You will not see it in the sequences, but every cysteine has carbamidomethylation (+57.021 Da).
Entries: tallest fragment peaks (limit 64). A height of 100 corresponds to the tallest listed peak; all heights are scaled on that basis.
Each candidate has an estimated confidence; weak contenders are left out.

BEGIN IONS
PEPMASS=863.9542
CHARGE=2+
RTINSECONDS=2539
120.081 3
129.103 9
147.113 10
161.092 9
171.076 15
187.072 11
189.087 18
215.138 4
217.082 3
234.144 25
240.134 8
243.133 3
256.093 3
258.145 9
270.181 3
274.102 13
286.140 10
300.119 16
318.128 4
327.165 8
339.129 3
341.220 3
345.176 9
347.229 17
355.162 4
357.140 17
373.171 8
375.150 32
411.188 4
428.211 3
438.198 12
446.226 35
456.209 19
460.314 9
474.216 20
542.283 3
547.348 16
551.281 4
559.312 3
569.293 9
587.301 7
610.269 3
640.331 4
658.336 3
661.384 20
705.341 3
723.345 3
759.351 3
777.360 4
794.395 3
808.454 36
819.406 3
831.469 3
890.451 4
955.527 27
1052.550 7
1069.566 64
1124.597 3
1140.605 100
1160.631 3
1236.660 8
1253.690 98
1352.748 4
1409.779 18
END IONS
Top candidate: TSEGVLANFFNSLLSK (0.99)
Chemical formula: C78H123N19O25; Theoretical neutral mass: 1725.8938 Da; Precursor mass error: +0.1 ppm; Intensity explained: 87%; Bond coverage: 14 of 15; Organism: Homo sapiens; Neutral mass: 1725.894 Da; Stretches of unproven order: T1-S2
Fragment assignments:
imm(F) 120.081
y1-18 129.103
y1 147.113
a2 161.092
b2-18 171.076
internal-EG 187.072
b2 189.087
internal-SE 217.082
y2 234.144
internal-SEG-18 256.093
internal-GVL 270.181
internal-SEG 274.102
internal-EGV 286.140
b3-18 300.119
b3 318.128
internal-GVLA 341.220
y3 347.229
b4-18 357.140
internal-SEGV 373.171
b4 375.150
a5 446.226
b5-18 456.209
y4 460.314
b5 474.216
y5 547.348
a6 559.312
b6-18 569.293
b6 587.301
b7-18 640.331
b7 658.336
y6 661.384
y7 808.454
y8 955.527
y9-17 1052.550
y9 1069.566
y10 1140.605
y11-17 1236.660
y11 1253.690
y12 1352.748
y13 1409.779

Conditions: Sample from Homo sapiens. Recorded for this sample: run type: fraction series; strain: Hep3B; material: cells; health: hepatocellular carcinoma; method: Q Exactive, data-dependent LC-MS/MS; fraction: fraction 21. Fragmentation = HCD.